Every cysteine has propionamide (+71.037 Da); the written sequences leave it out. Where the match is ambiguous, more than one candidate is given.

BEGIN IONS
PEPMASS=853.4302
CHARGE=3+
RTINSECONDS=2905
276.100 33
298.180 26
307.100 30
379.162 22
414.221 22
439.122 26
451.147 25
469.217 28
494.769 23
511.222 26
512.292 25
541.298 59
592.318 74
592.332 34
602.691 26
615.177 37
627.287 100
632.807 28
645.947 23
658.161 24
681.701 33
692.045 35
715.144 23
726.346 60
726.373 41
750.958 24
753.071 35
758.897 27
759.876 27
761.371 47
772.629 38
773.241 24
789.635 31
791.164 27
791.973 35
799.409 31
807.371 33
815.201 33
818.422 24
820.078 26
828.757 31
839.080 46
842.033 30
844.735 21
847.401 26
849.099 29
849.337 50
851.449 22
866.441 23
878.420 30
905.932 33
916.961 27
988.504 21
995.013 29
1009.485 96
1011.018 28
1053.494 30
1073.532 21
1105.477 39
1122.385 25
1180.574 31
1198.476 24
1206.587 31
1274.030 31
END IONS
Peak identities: 469.22 [y4], 541.30 [b6], 592.32 [b12(2+)], 627.29 [y6], 726.35 [y7], 916.96 [b17(2+)], 995.01 [b19(2+)], 1009.49 [y18(2+)], 1180.57 [y22(2+)]
Best match: TPLSAAAHTHPVYCVNVVGTQNAH
P(correct): 50%
Other possibilities: another sequence or form (50%)
Precursor neutral mass: 2557.269 Da

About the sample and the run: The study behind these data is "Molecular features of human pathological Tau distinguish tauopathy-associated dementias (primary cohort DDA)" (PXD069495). The sample originates from Homo sapiens. Sample conditions: material: cerebral cortex; clinical group: chronic traumatic encephalopathy; extract: sarkosyl-insoluble fraction. Digestion protease: trypsin. For these measurements the instrument was timsTOF Pro.